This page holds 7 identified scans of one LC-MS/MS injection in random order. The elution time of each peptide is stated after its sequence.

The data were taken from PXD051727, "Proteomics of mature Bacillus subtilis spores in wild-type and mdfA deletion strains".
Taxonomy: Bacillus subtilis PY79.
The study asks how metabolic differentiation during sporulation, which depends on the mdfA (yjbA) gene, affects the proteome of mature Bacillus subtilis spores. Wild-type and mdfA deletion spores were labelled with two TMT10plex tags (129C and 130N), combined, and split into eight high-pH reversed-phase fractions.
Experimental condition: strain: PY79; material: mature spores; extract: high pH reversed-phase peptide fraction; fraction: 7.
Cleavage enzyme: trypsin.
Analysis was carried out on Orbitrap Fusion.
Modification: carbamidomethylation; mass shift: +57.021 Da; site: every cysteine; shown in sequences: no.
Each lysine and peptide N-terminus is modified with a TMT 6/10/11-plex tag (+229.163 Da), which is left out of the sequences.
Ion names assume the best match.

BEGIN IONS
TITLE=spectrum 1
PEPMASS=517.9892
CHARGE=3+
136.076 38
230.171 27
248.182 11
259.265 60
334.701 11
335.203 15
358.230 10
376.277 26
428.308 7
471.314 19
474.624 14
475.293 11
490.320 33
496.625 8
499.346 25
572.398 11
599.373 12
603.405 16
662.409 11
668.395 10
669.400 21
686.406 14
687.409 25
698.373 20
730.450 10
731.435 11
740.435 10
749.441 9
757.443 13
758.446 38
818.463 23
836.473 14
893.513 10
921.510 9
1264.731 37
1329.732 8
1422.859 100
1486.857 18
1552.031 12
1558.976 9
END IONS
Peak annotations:
y1 +K: 376.277
y2 +N: 490.320
y3 +I: 603.405
b2 +VV: 428.308
b3 +A: 499.346
b4 +Y: 662.409
b5 +S: 749.441
b6 +S: 836.473
b5-H2O: 731.435
b6-H2O: 818.463
Y immonium: 136.076
whole tag: 230.171
Leading candidate: VVAYSSLINK - 99%
Recorded at 67.3 min

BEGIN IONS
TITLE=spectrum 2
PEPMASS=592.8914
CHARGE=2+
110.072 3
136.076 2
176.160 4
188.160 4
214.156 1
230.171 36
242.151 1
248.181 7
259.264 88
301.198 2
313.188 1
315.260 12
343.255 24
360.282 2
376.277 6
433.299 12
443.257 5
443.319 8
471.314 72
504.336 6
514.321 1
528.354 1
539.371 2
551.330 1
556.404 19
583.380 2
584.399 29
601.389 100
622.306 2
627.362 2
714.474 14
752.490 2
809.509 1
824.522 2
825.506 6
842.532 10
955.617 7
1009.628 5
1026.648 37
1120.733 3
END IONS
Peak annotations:
y1 +K: 376.277
y2 +G: 433.299
y3 +A: 504.336
y4 +P: 601.389
y4++: 301.198
y5 +I: 714.474
y6 +Q: 842.532
b1 +L: 343.255
b2 +Q: 471.314
b3 +I: 584.399
b5 +PA: 752.490
b6 +G: 809.509
y4-H2O: 583.380
y6-NH3: 825.506
a1: 315.260
a2: 443.319
a3: 556.404
QI-CO internal: 214.156
QI internal: 242.151
whole tag: 230.171
Leading candidate: LQIPAGK - 99%
Recorded at 52.8 min

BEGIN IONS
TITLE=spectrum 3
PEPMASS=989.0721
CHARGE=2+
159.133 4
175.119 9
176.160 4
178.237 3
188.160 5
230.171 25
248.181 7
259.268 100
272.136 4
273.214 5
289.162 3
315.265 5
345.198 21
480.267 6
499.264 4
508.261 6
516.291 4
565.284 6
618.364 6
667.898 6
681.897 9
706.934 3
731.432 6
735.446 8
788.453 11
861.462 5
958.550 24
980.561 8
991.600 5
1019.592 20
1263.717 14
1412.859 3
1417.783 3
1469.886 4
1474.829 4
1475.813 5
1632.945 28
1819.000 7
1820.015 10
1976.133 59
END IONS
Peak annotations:
y1 +R: 175.119
y2 +N: 289.162
y4 +NI: 516.291
y8: 958.550
y10 +PK: 1412.859
y10++: 706.934
y11 +G: 1469.886
y11++: 735.446
y12 +Y: 1632.945
b1 +D: 345.198
b2 +Y: 508.261
b3 +G: 565.284
b5 +PK: 1019.592
b7 +PF: 1263.717
b8++ +V: 681.897
b9++ +V: 731.432
b10++ +N: 788.453
y2-NH3: 272.136
y4-NH3: 499.264
a2: 480.267
a5: 991.600
precursor-NH3++: 980.561
whole tag: 230.171
Leading candidate: DYGPKPFVVNINR - 99%
Recorded at 61.8 min

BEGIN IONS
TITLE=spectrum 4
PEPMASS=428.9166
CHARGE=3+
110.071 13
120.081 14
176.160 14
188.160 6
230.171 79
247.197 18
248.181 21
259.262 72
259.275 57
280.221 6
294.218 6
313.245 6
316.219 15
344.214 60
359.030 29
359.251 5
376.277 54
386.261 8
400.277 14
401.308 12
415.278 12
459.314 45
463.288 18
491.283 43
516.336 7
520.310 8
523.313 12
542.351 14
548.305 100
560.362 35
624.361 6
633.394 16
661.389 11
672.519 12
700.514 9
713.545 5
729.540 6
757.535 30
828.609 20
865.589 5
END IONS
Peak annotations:
y1 +K: 376.277
y2 +M[+15.9949]: 523.313
y3 +T: 624.361
b1 +N: 344.214
b2 +F: 491.283
b3 +G: 548.305
b4 +I: 661.389
y1-NH3: 359.251
y2-CH4SO: 459.314
y3-CH4SO: 560.362
a1: 316.219
a2: 463.288
a3: 520.310
a4: 633.394
F immonium: 120.081
whole tag: 230.171
Leading candidate: NFGITM[+15.9949]K - 99%
Recorded at 46.7 min

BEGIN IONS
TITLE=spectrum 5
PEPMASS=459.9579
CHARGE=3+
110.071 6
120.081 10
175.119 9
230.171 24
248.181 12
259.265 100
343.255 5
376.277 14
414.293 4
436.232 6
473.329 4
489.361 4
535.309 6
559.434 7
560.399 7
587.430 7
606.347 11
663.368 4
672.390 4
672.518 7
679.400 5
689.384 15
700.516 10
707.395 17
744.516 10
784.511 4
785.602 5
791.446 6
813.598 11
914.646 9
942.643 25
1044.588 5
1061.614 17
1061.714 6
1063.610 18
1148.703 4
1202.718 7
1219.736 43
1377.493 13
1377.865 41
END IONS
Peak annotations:
y1 +R: 175.119
y3 +FN: 436.232
y6 +LLE: 791.446
b1 +K: 587.430
b2 +L: 700.516
b3 +L: 813.598
b4 +E: 942.643
a1: 559.434
a2: 672.518
a3: 785.602
a4: 914.646
precursor: 1377.865
F immonium: 120.081
whole tag: 230.171
Leading candidate: KLLEFNR - 98%
Recorded at 51.4 min

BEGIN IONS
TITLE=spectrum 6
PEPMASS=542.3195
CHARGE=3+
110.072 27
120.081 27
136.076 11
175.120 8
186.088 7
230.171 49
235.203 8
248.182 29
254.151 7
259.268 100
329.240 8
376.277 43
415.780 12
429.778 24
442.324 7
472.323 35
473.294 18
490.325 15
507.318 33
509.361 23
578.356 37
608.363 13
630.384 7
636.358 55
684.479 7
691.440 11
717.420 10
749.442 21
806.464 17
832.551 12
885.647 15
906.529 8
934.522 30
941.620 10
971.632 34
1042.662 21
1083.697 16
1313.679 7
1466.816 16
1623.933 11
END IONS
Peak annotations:
y1 +K: 376.277
y2 +M: 507.318
y3 +A: 578.356
y4 +L: 691.440
b1 +V: 329.240
b3 +GS: 473.294
b4 +Y: 636.358
b5 +I: 749.442
b6 +G: 806.464
b7 +Q: 934.522
a4: 608.363
a7: 906.529
Y immonium: 136.076
whole tag: 230.171
Leading candidate: VGSYIGQLAMK - 99%
Recorded at 75.2 min

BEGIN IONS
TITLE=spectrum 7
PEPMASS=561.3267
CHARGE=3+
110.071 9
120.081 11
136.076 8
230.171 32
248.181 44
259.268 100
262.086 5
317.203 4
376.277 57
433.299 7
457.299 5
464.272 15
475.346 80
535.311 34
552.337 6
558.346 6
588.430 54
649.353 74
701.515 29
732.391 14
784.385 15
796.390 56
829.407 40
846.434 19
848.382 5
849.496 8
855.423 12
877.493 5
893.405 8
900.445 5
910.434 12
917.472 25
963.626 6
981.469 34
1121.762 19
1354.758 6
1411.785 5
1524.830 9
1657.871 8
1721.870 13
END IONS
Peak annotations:
y1 +K: 376.277
y2 +V: 475.346
y3 +I: 588.430
y4 +L: 701.515
b1 +S: 317.203
b2 +F: 464.272
b3 +A: 535.311
b4 +N: 649.353
b5 +M[+15.9949]: 796.390
b6 +N: 910.434
b7 +A: 981.469
b5-CH4SO: 732.391
b6-CH4SO: 846.434
b6-NH3: 893.405
b7-CH4SO: 917.472
NM[+15.9949] internal: 262.086
F immonium: 120.081
whole tag: 230.171
Leading candidate: SFANM[+15.9949]NALIVK - 99%
Recorded at 62.1 min